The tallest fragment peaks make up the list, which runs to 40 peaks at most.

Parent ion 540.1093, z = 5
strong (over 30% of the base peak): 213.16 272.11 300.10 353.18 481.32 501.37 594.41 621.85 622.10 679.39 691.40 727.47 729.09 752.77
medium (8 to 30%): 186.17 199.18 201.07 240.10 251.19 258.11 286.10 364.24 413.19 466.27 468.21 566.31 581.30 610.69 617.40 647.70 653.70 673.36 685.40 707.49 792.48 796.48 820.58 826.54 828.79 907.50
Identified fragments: y(4) 501.37; y(4)^2 251.19; y(6) 727.47; y(6)^2 364.24; y(7) 826.54; y(11)^2 617.40; y(14)^2 796.48; y(16)^3 610.69; y(17)^3 653.70; y(18)^3 691.40; y(19)^3 729.09; y(20)^3 752.77; y(21)^3 828.79; b(2) 213.16; internal C[+125.0477]A-CO 272.11; internal C[+125.0477]A 300.10; internal IC[+125.0477]A 413.19
Peptide matches:
1. VIC[+125.0477]AILETHQTETGIK[+8.0142]VPEPLK[+8.0142]K[+8.0142] [99%]
Chemical formula: C102[13C]18H202N24[15N]6O36S | Calculated mass: 2695.5045 Da | Explained intensity: 55% | Bond coverage: 11 of 22 | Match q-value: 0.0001 | Protein: serine--tRNA ligase (SerRS, Q9VQL1) | Position in protein: 437-459 | Residues the ladder does not order: V1-I2, T8-H9, Q10-E12, T13-K16, P18-E19, P20-K23

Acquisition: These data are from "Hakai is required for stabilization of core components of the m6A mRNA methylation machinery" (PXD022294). Sample source (organism): Drosophila melanogaster. Experimental condition: strain: S2R+; material: cells; silac mix: Hakai knockdown (heavy) vs lacZ control knockdown (light), forward. Enzyme: trypsin. Instrument: Q Exactive Plus (fragmentation by HCD).